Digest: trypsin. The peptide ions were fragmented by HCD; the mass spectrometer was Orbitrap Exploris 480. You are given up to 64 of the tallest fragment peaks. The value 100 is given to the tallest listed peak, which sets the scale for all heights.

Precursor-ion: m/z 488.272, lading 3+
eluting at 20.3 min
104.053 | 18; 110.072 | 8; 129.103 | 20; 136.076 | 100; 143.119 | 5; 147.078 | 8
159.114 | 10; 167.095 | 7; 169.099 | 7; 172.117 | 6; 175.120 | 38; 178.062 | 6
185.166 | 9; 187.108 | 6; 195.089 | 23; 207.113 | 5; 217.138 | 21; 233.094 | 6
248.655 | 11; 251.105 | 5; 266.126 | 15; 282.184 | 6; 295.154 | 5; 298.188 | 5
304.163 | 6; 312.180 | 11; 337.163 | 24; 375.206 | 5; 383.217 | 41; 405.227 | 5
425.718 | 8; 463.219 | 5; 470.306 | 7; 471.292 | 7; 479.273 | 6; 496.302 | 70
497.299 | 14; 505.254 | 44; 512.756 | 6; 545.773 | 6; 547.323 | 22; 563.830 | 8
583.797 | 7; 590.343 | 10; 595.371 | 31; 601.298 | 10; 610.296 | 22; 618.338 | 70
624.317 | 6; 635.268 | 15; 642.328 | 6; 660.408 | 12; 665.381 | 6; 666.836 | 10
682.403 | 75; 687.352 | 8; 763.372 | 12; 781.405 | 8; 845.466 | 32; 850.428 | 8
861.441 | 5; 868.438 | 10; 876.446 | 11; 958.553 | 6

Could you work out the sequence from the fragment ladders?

The precursor appears at m/z 488.272 with charge 3+; its neutral mass is 1461.794 Da.

y ions in order from the C-terminus, measured from water plus a proton (19.018):
y1 175.120: +156.102 = R
y2 312.180: +137.060 = H
y3 383.217: +71.037 = A
y4 496.302: +113.085 = L/I
y5 595.371: +99.069 = V
y6 682.403: +87.032 = S
y7 845.466: +163.063 = Y
y8 958.553: +113.087 = L/I
The whole peptide (MH+) lies 504.25 above the last y ion, matching a gap (residues unknown)

b ladder from the N-terminus, baseline proton = 1.007:
b2 195.089: +194.082 = a gap, perhaps G + H
b3 266.126: +71.037 = A
b4 337.163: +71.037 = A
b6 505.254: +168.091 = a gap, perhaps A + P
b7 618.338: +113.084 = L/I
b8 781.405: +163.067 = Y
b9 868.438: +87.033 = S

Together the steps give [gap 194.082]AA[gap 168.091]LYSVLAHR, with each open stretch written as its mass. Read L as L or I.

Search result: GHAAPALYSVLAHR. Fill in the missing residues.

The gap of 194.082 is GH, calculated 194.080.
The gap of 168.091 is PA, calculated 168.090.
Total: 1461.784 Da calculated, 1461.794 Da from the precursor.

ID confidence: 99%
Explained peaks: 110.072 (immonium H) | 136.076 (immonium Y) | 159.114 (SV-CO internal) | 167.095 (a2) | 169.099 (AP internal) | 175.120 (y1) | 187.108 (SV internal) | 195.089 (b2) | 233.094 (YS-H2O internal) | 248.655 (y4^2) | 251.105 (YS internal) | 266.126 (b3) | 282.184 (PAL internal) | 295.154 (y2-NH3) | 298.188 (y5^2) | 312.180 (y2) | 337.163 (b4) | 383.217 (y3) | 425.718 (b9-H2O^2) | 479.273 (y4-NH3) | 496.302 (y4) | 505.254 (b6) | 563.830 (y10^2) | 590.343 (y11-H2O^2) | 595.371 (y5) | 618.338 (b7) | 665.381 (y6-NH3) | 682.403 (y6) | 781.405 (b8) | 845.466 (y7) | 850.428 (b9-H2O) | 868.438 (b9) | 958.553 (y8)